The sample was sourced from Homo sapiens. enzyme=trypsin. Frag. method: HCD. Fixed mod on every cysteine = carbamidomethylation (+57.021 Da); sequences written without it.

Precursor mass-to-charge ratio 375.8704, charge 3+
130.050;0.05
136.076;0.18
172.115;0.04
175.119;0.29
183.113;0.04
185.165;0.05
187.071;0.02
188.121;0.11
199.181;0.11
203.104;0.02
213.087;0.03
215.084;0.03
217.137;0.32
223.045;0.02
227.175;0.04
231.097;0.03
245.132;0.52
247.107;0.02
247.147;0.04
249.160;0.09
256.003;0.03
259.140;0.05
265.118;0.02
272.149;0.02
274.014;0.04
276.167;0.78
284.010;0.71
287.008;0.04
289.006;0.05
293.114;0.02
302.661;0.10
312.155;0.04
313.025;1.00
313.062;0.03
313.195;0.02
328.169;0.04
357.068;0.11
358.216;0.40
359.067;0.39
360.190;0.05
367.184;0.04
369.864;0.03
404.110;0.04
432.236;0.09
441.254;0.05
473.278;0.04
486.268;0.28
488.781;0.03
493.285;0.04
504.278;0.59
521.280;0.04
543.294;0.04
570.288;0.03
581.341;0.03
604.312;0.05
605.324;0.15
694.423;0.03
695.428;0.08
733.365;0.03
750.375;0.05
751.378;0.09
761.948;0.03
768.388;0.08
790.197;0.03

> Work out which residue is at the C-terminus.
Arginine, i.e. R.

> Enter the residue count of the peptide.
9 residues in total.

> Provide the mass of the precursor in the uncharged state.
By the relation M = (m/z − 1.00728) × 3, M is 1124.589 Da.

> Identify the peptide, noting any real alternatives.
MLLYTEVTR
How sure: 99%
Alternatives: none

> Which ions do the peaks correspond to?
136.076 -> immonium Y, 175.119 -> y1, 188.121 -> y3 2+, 199.181 -> int. LL-CO, 203.104 -> int. TE-CO, 213.087 -> int. TE-H2O, 217.137 -> a2, 227.175 -> int. LL, 231.097 -> int. TE, 245.132 -> b2, 247.107 -> int. YT-H2O, 259.140 -> y2-NH3, 265.118 -> int. YT, 276.167 -> y2, 358.216 -> b3, 369.864 -> precursor-H2O 3+, 432.236 -> y7-H2O 2+, 486.268 -> y4-H2O, 488.781 -> y8-H2O 2+, 493.285 -> a4, 504.278 -> y4, 521.280 -> b4, 604.312 -> b5-H2O, 605.324 -> y5, 733.365 -> b6-H2O, 750.375 -> y6-H2O, 768.388 -> y6

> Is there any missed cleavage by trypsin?
Zero missed sites.